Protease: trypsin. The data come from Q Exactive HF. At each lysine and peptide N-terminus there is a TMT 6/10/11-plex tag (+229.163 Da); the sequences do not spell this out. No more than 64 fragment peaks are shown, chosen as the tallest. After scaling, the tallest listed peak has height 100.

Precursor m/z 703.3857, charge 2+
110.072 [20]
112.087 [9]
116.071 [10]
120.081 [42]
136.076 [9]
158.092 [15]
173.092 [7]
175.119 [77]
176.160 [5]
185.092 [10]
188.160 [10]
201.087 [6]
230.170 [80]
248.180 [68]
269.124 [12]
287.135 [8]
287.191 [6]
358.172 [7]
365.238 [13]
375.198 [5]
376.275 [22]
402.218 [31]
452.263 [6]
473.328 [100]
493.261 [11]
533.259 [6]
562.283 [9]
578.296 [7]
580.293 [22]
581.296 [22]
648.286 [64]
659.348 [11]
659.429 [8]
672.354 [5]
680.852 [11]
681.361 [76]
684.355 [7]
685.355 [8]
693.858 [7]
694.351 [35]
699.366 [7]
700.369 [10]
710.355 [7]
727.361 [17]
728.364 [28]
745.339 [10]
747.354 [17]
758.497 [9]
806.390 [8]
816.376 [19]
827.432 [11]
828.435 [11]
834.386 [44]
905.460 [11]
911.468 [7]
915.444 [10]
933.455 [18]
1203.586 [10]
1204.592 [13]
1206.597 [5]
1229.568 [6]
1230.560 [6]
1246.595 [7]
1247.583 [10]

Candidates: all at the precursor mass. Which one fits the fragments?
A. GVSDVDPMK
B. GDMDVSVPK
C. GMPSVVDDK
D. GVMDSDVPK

GDMDVSVPK, candidate B.

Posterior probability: 99%
Peak labels: 230.170 [whole tag]; 287.191 [b1]; 376.275 [y1]; 402.218 [b2]; 473.328 [y2]; 533.259 [b3]; 648.286 [b4]; 659.429 [y4]; 747.354 [b5]; 758.497 [y5]; 806.390 [a6]; 816.376 [b6-H2O]; 834.386 [b6]; 905.460 [a7]; 915.444 [b7-H2O]; 933.455 [b7]